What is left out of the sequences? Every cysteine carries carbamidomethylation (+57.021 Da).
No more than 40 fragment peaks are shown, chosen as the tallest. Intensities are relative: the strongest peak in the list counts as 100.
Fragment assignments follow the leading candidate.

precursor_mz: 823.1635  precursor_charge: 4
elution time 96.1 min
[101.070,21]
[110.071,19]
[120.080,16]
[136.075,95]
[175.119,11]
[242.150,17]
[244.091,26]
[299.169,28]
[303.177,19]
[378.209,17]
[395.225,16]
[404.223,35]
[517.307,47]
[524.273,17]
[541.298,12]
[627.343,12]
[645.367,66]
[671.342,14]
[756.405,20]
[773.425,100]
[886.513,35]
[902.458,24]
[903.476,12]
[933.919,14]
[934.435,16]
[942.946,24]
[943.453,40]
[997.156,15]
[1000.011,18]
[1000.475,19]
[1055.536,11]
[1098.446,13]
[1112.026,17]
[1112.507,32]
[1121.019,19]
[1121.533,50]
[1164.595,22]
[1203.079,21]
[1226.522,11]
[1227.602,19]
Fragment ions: 773.43 y7, 136.08 imm(Y), 645.37 y6, 517.31 y5, 943.45 b17 2+ isotope, 404.22 y4, 886.51 y8, 1112.51 b20-NH3 2+, 299.17 b3, 244.09 int NE, 942.95 b17 2+, 902.46 b8, 1164.60 y10, 101.07 a1, 756.41 y7-NH3, 303.18 y3, 110.07 imm(H), 1121.02 b20 2+, 242.15 int IQ, 378.21 y7-H2O 2+, 524.27 b5-NH3, 1112.03 b20-H2O 2+, 395.23 b4-NH3, 120.08 imm(F), 934.44 b17-NH3 2+, 671.34 b6-NH3, 541.30 b5, 175.12 y1
ID: QGLLEFVDITATN[Deamidated]HTNEIQDYLQQLTGAR (prob. 45%) or QGLLEFVDITATNHTN[Deamidated]EIQDYLQQLTGAR (prob. 35%) or other (prob. 20%)
Same sequence; the site is what is uncertain.
Taxon: Homo sapiens | Measured neutral mass: 3288.625 Da

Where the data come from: The biological material was derived from Homo sapiens. The digest was prepared with trypsin. Fragmentation was carried out by HCD.